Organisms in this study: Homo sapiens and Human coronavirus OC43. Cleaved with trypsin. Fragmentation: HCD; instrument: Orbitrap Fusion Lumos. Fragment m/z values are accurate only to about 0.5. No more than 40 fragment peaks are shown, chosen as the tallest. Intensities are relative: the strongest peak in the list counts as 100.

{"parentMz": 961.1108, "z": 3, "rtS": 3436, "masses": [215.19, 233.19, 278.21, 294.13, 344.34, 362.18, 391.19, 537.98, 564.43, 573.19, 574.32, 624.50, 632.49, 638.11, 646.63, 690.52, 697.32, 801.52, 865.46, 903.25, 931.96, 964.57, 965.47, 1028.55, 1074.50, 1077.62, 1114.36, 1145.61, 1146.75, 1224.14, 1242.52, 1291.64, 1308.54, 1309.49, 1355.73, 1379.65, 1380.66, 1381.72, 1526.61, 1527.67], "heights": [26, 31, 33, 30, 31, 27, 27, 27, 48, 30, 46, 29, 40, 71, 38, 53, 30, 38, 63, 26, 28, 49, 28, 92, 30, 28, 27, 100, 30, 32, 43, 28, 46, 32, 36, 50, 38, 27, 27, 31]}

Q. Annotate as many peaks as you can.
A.
y2 +M(+15.99)K: 294.13
y7: 865.46
y8 +Y: 1028.55
y10 +TL: 1242.52
y11 +L: 1355.73
b3 +GYG: 278.21
b9: 903.25
b11 +GN: 1074.50
b11++: 537.98
b12 +A: 1145.61
b12++: 573.19
b13 +Y: 1308.54
b14 +A: 1379.65
b14++: 690.52
b15 +F: 1526.61
b13-NH3: 1291.64
b21-NH3++: 1114.36
b4 or y3-H2O: 391.19
b12 isotope: 1146.75
b13 isotope: 1309.49
b14 isotope: 1380.66
b15 isotope: 1527.67

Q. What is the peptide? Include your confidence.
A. GYGLC(+57.02)HGSAGNAYAFLTLYNLTQDM(+15.99)K [99%]

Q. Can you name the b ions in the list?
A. b3, b9, b11, b12, b13, b14 and b15.

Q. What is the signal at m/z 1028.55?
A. At m/z 1028.55 the ion is y8, which denotes the last 8 residues (YNLTQDMK), charge 1+.